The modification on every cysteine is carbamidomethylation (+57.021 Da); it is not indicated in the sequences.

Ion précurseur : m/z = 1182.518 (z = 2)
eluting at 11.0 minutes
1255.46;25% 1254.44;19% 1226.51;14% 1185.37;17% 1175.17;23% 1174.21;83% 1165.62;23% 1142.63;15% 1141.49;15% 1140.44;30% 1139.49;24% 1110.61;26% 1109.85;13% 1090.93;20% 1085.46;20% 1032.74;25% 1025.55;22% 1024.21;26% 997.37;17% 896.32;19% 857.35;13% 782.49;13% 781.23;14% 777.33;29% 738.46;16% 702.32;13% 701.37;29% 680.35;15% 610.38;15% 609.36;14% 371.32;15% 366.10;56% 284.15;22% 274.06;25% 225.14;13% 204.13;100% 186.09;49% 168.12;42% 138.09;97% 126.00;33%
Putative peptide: GKDSYETSQ(deam)LDDQSAETHSHK
Match probability: 0.75
Other candidates: GKDSYETSQLDDQ(deam)SAETHSHK [0.20]
The fragments leave the site open.
Observed mass: 2363.021 Da
Explained peaks for the first candidate: 371.32 [y3], 609.36 [y5], 738.46 [y6], 896.32 [y8], 1139.49 [y10], 1254.44 [y11], 186.09 [b2], 680.35 [b6], 781.23 [b7], 997.37 [b9], 1110.61 [b10], 168.12 [b2-H2O], 284.15 [y2 or b3-NH3]

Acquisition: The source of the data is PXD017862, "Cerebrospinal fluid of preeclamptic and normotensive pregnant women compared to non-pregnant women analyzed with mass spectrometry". Species of origin: Homo sapiens. Sample details: material: cerebrospinal fluid. Protease used: trypsin. The mass spectrometer used was Orbitrap Fusion Lumos, with HCD as the fragmentation method. The fragment scans are low resolution (about ±0.5 m/z).